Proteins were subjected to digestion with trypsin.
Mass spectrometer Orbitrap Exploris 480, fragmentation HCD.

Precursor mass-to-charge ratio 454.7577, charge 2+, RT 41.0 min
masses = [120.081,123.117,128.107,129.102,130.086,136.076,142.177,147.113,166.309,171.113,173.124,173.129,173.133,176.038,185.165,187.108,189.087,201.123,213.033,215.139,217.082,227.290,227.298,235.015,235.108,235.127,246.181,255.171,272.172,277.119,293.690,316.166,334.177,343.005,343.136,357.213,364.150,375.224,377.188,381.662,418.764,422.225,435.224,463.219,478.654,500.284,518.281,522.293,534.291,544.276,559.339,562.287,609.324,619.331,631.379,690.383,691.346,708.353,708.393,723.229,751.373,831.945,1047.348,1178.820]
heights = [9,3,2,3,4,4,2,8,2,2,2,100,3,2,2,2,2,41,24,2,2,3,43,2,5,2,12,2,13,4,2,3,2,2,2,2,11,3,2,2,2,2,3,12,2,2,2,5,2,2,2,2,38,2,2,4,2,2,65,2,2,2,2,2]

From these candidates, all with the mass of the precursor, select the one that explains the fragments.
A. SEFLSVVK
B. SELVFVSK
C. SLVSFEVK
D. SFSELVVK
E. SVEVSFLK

(C)

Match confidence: 0.99
Peaks accounted for:
173.129 → a2
708.393 → y6
201.123 → b2
609.324 → y5
246.181 → y2
463.219 → VSFE internal
364.150 → SFE internal
120.081 → imm F
147.113 → y1
235.108 → SF internal
522.293 → y4
690.383 → y6-18
130.086 → y1-17
277.119 → FE internal
129.102 → y1-18
375.224 → y3
316.166 → VSF-18 internal
357.213 → y3-18
334.177 → VSF internal
534.291 → b5
187.108 → VS internal